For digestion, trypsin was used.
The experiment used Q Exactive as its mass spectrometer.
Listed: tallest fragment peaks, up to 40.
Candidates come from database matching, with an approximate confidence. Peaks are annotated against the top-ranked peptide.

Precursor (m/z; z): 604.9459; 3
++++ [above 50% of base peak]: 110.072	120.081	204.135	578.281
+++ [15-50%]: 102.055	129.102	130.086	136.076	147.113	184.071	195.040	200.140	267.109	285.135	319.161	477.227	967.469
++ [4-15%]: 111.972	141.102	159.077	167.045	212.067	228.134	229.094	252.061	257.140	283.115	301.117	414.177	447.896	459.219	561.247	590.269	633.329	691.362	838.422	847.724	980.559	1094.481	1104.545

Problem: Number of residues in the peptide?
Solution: 16 residues long.

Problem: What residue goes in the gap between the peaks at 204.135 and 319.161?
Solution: The residue mass of asparagine (N) with deamidation is 115.027, which matches the gap of 115.026.

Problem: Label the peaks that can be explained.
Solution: y1 at 147.113 | y2 at 204.135 | y3 at 319.161 | y5 at 477.227 | y6 at 578.281 | y7 at 691.362 | y8 at 838.422 | y9 at 967.469 | y10 at 1104.545 | b2 at 229.094 | y1-H2O at 129.102 | y1-NH3 at 130.086 | y5-H2O at 459.219 | y6-NH3 at 561.247 | b2-NH3 at 212.067 | int(TG) at 159.077 | int(FH-CO) at 257.140 | int(HE) at 267.109 | int(FH) at 285.135 | int(NGE) at 301.117 | int(FHE) at 414.177 | Imm-E at 102.055 | Imm-H at 110.072 | Imm-F at 120.081

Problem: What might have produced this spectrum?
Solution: NNGEFFHEFITGTN[Deamidated]GK
Posterior probability: 99%

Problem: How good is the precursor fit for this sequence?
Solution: m/z (calc) = 604.9444; error = +2.4 ppm.

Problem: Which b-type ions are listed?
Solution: b2.